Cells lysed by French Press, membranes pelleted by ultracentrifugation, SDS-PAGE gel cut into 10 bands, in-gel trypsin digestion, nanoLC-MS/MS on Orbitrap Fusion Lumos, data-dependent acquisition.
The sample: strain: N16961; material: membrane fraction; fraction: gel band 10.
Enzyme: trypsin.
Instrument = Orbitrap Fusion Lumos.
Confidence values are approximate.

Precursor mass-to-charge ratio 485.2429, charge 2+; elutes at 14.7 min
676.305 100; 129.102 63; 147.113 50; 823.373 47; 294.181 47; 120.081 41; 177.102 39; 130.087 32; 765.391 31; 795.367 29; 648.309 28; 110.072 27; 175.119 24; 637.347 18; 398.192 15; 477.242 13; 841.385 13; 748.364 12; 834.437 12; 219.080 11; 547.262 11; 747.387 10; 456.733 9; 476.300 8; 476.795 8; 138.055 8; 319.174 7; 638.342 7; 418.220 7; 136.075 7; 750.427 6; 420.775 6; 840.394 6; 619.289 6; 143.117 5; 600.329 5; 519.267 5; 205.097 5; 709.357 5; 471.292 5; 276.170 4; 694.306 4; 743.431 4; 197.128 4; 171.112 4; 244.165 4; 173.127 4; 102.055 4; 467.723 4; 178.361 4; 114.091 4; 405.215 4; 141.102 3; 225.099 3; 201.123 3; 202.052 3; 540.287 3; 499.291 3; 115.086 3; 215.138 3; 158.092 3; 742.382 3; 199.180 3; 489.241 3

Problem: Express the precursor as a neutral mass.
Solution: Neutral mass = 2 × (m/z − 1.00728) = 968.471 Da.

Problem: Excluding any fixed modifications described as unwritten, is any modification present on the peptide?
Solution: No reportable modification.

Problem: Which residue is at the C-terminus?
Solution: That is lysine (K).

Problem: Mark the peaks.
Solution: 147.11: y1+ | 294.18: y2+ | 765.39: y6+ | 456.73: y7++ | 205.10: b2+ | 418.22: b4+ | 547.26: b5+ | 676.31: b6+ | 823.37: b7+ | 129.10: y1-H2O+ | 130.09: y1-NH3+ | 276.17: y2-H2O+ | 405.22: y3-H2O+ | 748.36: y6-NH3+ | 177.10: a2+ | 519.27: a5+ | 648.31: a6+ | 102.06: Imm-E | 120.08: Imm-F

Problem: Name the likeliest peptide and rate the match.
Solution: GFGREEFK, 0.99

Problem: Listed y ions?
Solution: y1, y2, y6 and y7.